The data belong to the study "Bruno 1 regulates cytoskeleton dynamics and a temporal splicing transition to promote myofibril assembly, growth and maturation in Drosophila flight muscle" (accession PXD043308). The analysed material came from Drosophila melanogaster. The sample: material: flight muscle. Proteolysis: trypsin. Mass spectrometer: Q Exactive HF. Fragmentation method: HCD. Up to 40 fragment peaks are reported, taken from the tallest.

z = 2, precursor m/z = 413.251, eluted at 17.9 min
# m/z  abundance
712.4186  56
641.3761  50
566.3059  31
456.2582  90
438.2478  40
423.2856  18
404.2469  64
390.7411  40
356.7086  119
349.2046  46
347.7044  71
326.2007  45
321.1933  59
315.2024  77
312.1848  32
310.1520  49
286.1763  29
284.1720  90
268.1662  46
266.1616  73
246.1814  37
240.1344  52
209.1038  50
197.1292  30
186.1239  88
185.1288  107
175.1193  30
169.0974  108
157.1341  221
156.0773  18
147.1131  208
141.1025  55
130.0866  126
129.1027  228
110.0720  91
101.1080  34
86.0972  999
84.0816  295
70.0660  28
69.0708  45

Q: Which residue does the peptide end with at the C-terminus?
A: Lysine, i.e. K.

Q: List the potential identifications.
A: IAK(cam)TAHK (very likely)

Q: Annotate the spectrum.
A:
- y1, 147.1131
- y2, 284.1720
- y4, 456.2582
- y5, 641.3761
- y5++, 321.1933
- y6, 712.4186
- y6++, 356.7086
- b2, 185.1288
- y1-H2O, 129.1027
- y1-NH3, 130.0866
- y2-H2O, 266.1616
- y4-H2O, 438.2478
- y5-H2O++, 312.1848
- y6-H2O++, 347.7044
- a2, 157.1341
- prec-H2O++, 404.2469
- int. AH, 209.1038
- int. TAH, 310.1520
- imm(K-NH3), 84.0816
- imm(L/I), 86.0972
- imm(K), 101.1080
- imm(H), 110.0720

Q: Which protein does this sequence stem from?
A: fumarate hydratase (Fum2, Q9W3X5), residues 465 to 471; it is shared, with other genes numbering 1.